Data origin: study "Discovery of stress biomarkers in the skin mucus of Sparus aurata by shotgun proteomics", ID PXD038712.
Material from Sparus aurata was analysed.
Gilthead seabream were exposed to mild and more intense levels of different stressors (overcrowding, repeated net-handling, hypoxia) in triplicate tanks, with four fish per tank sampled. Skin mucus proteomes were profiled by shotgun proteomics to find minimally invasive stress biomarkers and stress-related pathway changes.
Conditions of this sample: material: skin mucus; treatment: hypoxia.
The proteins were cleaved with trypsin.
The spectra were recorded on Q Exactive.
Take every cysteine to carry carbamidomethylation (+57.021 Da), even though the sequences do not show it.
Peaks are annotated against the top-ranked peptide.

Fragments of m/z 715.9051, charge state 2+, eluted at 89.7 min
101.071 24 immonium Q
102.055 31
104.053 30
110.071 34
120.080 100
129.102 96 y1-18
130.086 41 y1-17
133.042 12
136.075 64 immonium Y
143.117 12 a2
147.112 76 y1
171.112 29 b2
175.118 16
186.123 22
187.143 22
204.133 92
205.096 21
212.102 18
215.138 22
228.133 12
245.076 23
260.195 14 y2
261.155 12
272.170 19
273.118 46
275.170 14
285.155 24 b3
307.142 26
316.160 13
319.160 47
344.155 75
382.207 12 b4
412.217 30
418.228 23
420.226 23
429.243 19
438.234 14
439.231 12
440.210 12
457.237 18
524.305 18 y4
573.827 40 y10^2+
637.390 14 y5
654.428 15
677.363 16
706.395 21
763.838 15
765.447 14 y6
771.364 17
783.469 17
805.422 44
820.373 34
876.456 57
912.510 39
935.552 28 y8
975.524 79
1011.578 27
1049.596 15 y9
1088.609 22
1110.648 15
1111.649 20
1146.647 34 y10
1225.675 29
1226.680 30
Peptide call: IGNPNGLQITYLK
Estimated confidence: firm, 99%
PTMs: none
Molecular formula: C65H107N17O19
Calculated mass: 1429.7929 Da
Matched intensity: 29%
Bonds covered: 9 of 12
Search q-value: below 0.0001
Source protein: ArfGAP with dual PH domains 1 (zgc:92360, A0A671U9X5)